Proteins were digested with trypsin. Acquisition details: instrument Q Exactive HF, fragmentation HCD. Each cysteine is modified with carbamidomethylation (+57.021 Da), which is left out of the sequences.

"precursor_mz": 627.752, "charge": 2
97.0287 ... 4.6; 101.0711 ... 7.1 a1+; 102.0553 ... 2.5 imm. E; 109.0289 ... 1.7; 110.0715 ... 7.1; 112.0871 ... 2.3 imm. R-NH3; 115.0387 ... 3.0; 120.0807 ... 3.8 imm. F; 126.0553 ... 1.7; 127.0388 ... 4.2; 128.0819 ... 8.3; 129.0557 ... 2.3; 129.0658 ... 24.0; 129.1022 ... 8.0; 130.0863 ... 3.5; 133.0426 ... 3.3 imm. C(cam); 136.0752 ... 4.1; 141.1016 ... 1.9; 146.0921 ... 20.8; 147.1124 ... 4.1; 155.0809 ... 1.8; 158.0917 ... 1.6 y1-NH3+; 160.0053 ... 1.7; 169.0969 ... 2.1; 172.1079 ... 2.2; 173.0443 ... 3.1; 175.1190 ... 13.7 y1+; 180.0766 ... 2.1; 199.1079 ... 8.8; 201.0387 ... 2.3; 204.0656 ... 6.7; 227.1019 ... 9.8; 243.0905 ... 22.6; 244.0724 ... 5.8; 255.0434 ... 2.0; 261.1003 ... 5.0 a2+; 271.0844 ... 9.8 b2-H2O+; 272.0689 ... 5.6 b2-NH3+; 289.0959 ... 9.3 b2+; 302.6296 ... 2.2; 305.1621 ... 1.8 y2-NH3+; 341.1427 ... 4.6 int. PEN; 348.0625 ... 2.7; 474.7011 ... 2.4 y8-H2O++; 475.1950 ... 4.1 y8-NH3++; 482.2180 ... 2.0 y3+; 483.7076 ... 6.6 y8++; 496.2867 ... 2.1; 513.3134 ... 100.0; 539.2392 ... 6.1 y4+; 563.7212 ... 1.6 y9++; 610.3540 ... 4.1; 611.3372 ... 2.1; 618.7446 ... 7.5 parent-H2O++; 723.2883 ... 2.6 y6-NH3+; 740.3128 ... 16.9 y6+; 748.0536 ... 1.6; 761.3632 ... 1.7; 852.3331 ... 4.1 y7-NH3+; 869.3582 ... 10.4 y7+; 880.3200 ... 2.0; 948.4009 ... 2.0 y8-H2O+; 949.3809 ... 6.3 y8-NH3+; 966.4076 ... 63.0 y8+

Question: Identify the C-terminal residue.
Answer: R, arginine.

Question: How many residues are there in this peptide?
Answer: 10 residues long.

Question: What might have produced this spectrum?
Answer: QCPENSGCFR
Certainty: 99%

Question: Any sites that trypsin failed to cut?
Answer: None.

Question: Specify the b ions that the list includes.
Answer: b2.

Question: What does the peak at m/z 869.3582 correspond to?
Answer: At m/z 869.3582 the ion is y7+, which denotes the last 7 residues (ENSGCFR), charge 1+.